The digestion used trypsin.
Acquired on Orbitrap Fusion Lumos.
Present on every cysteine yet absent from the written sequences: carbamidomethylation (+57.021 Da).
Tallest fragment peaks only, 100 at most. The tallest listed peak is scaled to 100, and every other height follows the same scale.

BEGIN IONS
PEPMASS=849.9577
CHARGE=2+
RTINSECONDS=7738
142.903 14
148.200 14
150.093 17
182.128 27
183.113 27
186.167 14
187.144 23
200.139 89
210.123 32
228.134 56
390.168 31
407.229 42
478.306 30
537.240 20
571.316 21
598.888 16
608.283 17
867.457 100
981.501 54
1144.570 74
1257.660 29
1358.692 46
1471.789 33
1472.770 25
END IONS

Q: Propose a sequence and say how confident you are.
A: QVLTLYNPYEFALK
Assignment confidence: almost certain

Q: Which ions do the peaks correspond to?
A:
200.139 a2
210.123 b2-H2O
228.134 b2
390.168 internal PYE
478.306 y4
867.457 y7
981.501 y8
1144.570 y9
1257.660 y10
1358.692 y11
1471.789 y12

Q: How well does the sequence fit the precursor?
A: theoretical_mz=849.9587; error=-1.2 ppm.